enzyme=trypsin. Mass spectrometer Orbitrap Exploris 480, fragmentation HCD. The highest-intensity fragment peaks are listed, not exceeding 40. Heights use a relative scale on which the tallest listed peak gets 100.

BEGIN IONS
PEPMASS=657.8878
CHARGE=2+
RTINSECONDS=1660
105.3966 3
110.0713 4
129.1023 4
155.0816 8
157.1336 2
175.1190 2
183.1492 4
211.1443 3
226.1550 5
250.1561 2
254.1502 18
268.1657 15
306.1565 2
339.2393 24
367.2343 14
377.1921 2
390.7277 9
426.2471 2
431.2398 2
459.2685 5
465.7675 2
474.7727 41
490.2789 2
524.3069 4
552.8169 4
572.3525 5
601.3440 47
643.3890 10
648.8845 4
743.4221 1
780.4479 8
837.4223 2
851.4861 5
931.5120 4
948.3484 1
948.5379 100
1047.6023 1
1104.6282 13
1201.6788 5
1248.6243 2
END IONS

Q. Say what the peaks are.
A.
- 175.1190: y1+ +R
- 459.2685: y4+ +GLN
- 572.3525: y5+ +I
- 643.3890: y6+ +A
- 780.4479: y7+ +H
- 390.7277: y7++
- 851.4861: y8+ +A
- 426.2471: y8++
- 948.5379: y9+ +P
- 474.7727: y9++
- 1047.6023: y10+ +V
- 524.3069: y10++
- 1104.6282: y11+ +G
- 552.8169: y11++
- 1201.6788: y12+ +P
- 601.3440: y12++
- 211.1443: b2+ +IP
- 268.1657: b3+ +G
- 367.2343: b4+ +V
- 743.4221: b8+
- 931.5120: y9-NH3+
- 250.1561: b3-H2O+
- 183.1492: a2+
- 339.2393: a4+
- 648.8845: precursor-H2O++
- 155.0816: internal-PG
- 254.1502: internal-PGV
- 306.1565: internal-PAH
- 377.1921: internal-PAHA
- 490.2789: internal-PAHAI
- 110.0713: imm(H)

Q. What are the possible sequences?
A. IPGVPAHAIGLNR
Est. probability: 99%

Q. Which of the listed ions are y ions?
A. y1, y4, y5, y6, y7, y8, y9, y10, y11 and y12.

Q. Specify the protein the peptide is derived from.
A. Glycosyl hydrolase family 32 domain protein (Celly_0406, F0RIB5, Cellulophaga lytica), residues 349 to 361.

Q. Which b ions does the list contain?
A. b2, b3, b4 and b8.